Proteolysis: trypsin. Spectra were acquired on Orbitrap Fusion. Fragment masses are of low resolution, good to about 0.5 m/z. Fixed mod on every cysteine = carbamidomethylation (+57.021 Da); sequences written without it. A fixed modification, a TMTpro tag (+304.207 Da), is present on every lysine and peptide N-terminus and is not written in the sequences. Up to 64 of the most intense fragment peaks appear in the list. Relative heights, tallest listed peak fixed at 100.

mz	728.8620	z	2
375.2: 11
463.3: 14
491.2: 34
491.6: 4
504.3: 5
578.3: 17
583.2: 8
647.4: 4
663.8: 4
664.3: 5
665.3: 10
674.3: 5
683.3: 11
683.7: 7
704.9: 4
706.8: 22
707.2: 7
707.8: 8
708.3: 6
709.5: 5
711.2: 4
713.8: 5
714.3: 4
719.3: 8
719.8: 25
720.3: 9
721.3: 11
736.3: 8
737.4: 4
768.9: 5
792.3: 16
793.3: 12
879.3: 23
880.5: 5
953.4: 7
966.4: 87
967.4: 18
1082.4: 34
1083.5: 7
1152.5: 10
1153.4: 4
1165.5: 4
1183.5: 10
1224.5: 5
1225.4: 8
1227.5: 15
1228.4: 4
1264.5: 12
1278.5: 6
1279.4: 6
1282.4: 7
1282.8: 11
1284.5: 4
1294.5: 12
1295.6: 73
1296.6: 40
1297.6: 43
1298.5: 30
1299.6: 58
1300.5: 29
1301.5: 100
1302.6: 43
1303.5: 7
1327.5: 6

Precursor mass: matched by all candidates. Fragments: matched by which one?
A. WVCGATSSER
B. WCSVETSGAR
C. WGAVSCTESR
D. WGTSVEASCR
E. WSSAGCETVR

It's E: WSSAGCETVR. Matched b and y fragment ions: 5 for A, 4 for B, 3 for C, 5 for D and 16 for E.

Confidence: 99%
Labelled peaks: {"375.2": "y3", "463.3": "a1", "491.2": "b1", "504.3": "y4", "578.3": "b2", "647.4": "b3-H2O", "664.3": "y5", "665.3": "b3", "719.8": "p-H2O(2+)", "721.3": "y6", "736.3": "b4", "737.4": "b4 iso1", "792.3": "y7", "879.3": "y8", "953.4": "b6", "966.4": "y9", "967.4": "y9 iso1", "1082.4": "b7", "1083.5": "b7 iso1", "1165.5": "b8-H2O", "1183.5": "b8", "1264.5": "b9-H2O", "1282.4": "b9"}